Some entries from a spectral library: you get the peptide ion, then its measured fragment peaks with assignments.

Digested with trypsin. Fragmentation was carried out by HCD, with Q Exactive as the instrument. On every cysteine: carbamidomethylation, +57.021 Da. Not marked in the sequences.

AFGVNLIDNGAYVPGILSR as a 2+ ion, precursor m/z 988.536
120.08 344 imm F
129.10 256
135.09 85
136.08 357 imm Y
147.11 149
149.65 94
159.09 119
169.13 86 int(VP-CO)
175.12 177 y(1)
186.09 147
191.12 113 a(2)
197.13 90 int(VP)
200.14 123 int(NL-CO)
219.11 175 b(2)
220.24 112
226.12 125
228.14 140 int(NL)
254.15 115 int(VPG)
276.14 243 b(3)
301.09 105
326.17 134
347.21 115
356.23 117
360.07 84
375.24 141 y(3)
384.22 139 int(GVNL)
443.26 106
470.47 134
486.27 104
557.31 168
602.33 109 b(6)
642.40 999 y(6)
669.31 88
836.44 118
904.53 166 y(8)
943.45 102
944.22 111
1032.58 268 y(10)
1097.61 114
1146.63 268 y(11)
1261.65 463 y(12)
1372.66 141
1374.76 221 y(13)
Probability: 99%

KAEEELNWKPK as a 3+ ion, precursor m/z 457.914
120.08 252
128.11 90
129.10 999 y(1)-H2O
130.07 93
130.09 230 y(1)-NH3
132.08 60
136.08 142
143.12 88
147.11 294 y(1)
155.08 74
155.12 84
159.09 273 imm W
170.06 59
171.11 73
173.09 90
173.13 186
175.12 139
183.11 124 b(2)-NH3
195.09 62
195.11 58
199.18 60
200.14 77 b(2)
201.09 66
201.12 92
204.13 65
226.12 71
226.15 157 y(2)-H2O
228.13 107
235.12 137
241.08 63
242.15 117
244.17 435 y(2)
259.09 57
273.13 124
298.16 83
301.13 81
311.17 80 b(3)-H2O
315.18 59
322.11 92
329.18 66 b(3)
344.12 200
348.64 63
370.66 99
371.65 142
372.26 105 y(3)
393.66 274
427.18 91
435.69 144
440.20 66
448.70 88
449.19 123
461.25 130
489.31 84
508.29 100
558.34 113 y(4)
560.32 231
587.27 128 b(5)
617.37 92
621.38 97
672.38 116 y(5)
673.40 274
716.43 124
742.28 155
817.48 74
Probability: 99%

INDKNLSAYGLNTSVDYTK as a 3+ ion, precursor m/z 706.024
129.10 182 y(1)-H2O
130.09 85 y(1)-NH3
136.08 999 imm Y
143.12 158 int(GL-CO)
147.11 132 y(1)
157.06 59
159.09 157
171.08 70
171.11 61 int(GL)
175.12 94
181.06 57
183.11 76
198.09 49 int(NT-H2O)
199.07 119
200.14 77 a(2)
207.11 70
211.11 45 b(2)-NH3
216.10 322 int(NT)
221.09 59 int(YG)
226.08 86
228.13 165 b(2)
242.15 80
244.09 127
246.16 171
248.16 182 y(2)
253.09 78
302.14 50
324.13 84
375.20 72
386.24 99
411.22 252 y(3)
437.21 46
506.24 97
510.21 60
526.25 233 y(4)
572.30 47
585.30 72 b(5)
620.28 206
623.29 49
625.32 150 y(5)
691.32 238
698.38 52 b(6)
712.35 283 y(6)
792.37 296
813.40 243 y(7)
839.43 46 b(8)-NH3
856.45 156 b(8)
866.37 52
909.43 109 y(8)-H2O
910.42 161 y(8)-NH3
913.48 50
923.40 67
927.44 315 y(8)
1010.44 77
1040.53 71 y(9)
1059.52 49 b(10)-NH3
1071.57 62
1076.54 115 b(10)
1080.53 100 y(10)-NH3
1097.55 199 y(10)
1178.49 46
1196.50 62
1253.52 230
1366.60 46
Probability: 99%

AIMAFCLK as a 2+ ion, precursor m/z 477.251
120.08 225 imm F
129.07 42
129.10 192 y(1)-H2O
130.07 32
130.09 67 y(1)-NH3
133.04 90 imm C(cam)
136.08 53
147.08 73
147.11 102 y(1)
149.05 19
157.13 999 a(2)
158.09 23
159.09 19
165.10 74
167.06 37
169.13 90
171.11 20
175.09 90 int(MA-CO)
175.12 79
185.13 198 b(2)
191.12 36 int(AF-CO)
196.14 52
197.13 71
201.12 25
203.08 128 int(MA)
217.10 21
217.14 30
219.11 28 int(AF)
225.04 29
239.10 27
240.10 25
242.19 23 y(2)-H2O
246.13 111 int(CL-CO)
260.20 138 y(2)
271.15 37
274.12 47 int(CL)
280.11 20 int(FC-CO)
288.13 65
291.08 22
299.06 33
305.13 22
308.11 116 int(FC)
314.15 23
316.17 29 b(3)
330.18 32
350.15 118 int(MAF)
367.18 58
379.14 139 int(AFC)
385.19 41 y(6)(2+)
401.22 32
405.16 24
419.17 45
420.23 208 y(3)
445.71 19
453.22 23
482.19 35
510.19 67 int(MAFC)
567.30 232 y(4)
581.37 39
589.34 24
595.75 22
638.33 282 y(5)
694.45 100
769.37 325 y(6)
Probability: 99%

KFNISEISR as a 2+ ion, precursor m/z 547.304
120.08 223 imm F
126.09 51
129.10 999
130.09 50
136.08 282
143.12 41
145.10 38
146.06 44
147.11 90
158.09 83 y(1)-NH3
169.13 49
171.11 53
173.09 37
173.13 40 int(IS-CO)
175.12 289 y(1)
183.11 43 int(IS-H2O)
185.17 51
198.12 59
199.18 87
200.14 70 int(NI-CO)
201.12 49 int(IS)
204.13 41
213.16 49
217.08 42 int(SE)
227.18 61
228.13 49 int(NI)
231.15 135
232.14 57
233.13 48
235.14 34
245.12 78 y(2)-NH3
250.12 130
254.15 37
258.16 80 b(2)-H2O
259.14 36 b(2)-NH3
261.16 38
262.12 95 int(FN)
262.15 87 y(2)
276.17 90 b(2)
278.11 43
306.16 42
345.19 61
358.21 38 y(3)-NH3
373.19 63 b(3)-NH3
375.24 197 y(3)
400.23 47
444.21 35 int(NISE)
475.30 61
504.28 61 y(4)
591.31 453 y(5)
704.39 206 y(6)
744.44 37
745.44 55
801.42 68 y(7)-NH3
815.47 66
816.48 155
818.44 588 y(7)
832.43 43
836.39 41
947.49 34 y(8)-H2O
948.49 48 y(8)-NH3
965.51 647 y(8)
976.48 71
989.53 86
Probability: 99%